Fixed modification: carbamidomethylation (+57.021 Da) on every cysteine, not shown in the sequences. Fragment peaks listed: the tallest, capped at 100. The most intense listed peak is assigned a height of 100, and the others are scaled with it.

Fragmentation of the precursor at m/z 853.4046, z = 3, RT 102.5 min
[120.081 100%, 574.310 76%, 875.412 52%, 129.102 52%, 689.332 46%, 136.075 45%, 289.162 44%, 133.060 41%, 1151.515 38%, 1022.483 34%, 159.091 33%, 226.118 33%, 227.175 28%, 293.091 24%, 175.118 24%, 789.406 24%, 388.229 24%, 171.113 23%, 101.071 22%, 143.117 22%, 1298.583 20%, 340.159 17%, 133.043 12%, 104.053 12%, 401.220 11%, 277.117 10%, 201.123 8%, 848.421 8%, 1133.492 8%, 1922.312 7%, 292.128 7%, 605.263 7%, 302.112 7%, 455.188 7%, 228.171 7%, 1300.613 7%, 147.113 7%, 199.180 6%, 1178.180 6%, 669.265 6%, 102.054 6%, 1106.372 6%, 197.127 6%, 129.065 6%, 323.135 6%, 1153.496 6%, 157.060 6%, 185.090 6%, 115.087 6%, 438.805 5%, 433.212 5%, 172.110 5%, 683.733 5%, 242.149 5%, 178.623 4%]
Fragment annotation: 175.118 = y1, 289.162 = y3, 388.229 = y4, 574.310 = y5, 689.332 = y6, 875.412 = y7, 1022.483 = y8, 1151.515 = y9, 1298.583 = y10, 228.171 = b2, 789.406 = b7, 143.117 = internal-GI-28, 171.113 = internal-GI, 226.118 = internal-PQ, 277.117 = internal-EF, 302.112 = internal-WD, 340.159 = internal-PQN, 455.188 = internal-DPQN, 101.071 = imm(Q), 102.054 = imm(E), 104.053 = imm(M), 120.081 = imm(F), 159.091 = imm(W)
Best candidate: VKEFGIDPQNMFEFWDWVGGR selected as M+1
Certainty: very likely, 85%
Modifications: none; Calculated monoisotopic mass: 2556.1896 Da; Matched intensity: 65%; Protein match: Glucose-6-phosphate isomerase (GPI, P06744); Position in protein: 253-273; Protein's organism: Homo sapiens; Measured neutral mass: 2557.192 Da (M+1 peak); Order taken from the database: V1-K2, E3-D7, P8-M11

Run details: Organism of origin: Homo sapiens. The peptides come from proteins digested with trypsin. Fragmentation was carried out by HCD.